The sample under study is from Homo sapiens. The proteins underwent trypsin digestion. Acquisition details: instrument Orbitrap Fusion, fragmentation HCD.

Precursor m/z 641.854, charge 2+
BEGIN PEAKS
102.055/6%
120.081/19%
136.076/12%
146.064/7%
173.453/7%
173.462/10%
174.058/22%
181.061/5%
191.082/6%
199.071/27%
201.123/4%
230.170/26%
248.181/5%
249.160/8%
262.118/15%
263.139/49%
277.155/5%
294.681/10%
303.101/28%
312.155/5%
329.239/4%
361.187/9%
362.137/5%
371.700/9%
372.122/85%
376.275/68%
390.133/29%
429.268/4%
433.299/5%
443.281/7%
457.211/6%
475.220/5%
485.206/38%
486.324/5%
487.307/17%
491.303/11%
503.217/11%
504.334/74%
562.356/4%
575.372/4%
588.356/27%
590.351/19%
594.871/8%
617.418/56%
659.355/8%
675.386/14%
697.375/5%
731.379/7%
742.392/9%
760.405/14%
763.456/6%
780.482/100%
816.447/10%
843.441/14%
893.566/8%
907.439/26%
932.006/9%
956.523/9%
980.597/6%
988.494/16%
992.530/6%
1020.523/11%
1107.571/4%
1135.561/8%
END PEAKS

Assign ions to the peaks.
y1 +K[TMT6plex] = 376.28, y2 +Q = 504.33, y3 +L = 617.42, y4 +Y = 780.48, y5 +I = 893.57, y6 +S = 980.60, b1 +[Acetyl]-M = 174.06, b2 +E = 303.10, b3 +S = 390.13, b4 +I = 503.22, y2-H2O = 486.32, y2-NH3 = 487.31, y4-NH3 = 763.46, b3-H2O = 372.12, b4-H2O = 485.21, a1 = 146.06, a3 = 362.14, a4 = 475.22, int. SI = 201.12, int. IY-CO = 249.16, int. IY = 277.16, Imm-E = 102.06, Imm-Y = 136.08, cleaved tag = 230.17

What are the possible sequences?
[Acetyl]-MESIYLQK[TMT6plex]
Match confidence: 90%

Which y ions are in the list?
y1, y2, y3, y4, y5 and y6.

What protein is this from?
DPY30 domain-containing protein 1 (DYDC1, Q8WWB3), residues 1 to 8.

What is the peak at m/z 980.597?
m/z 980.597 is identified as y6, representing the last 6 residues (SIYLQK), charge 1+.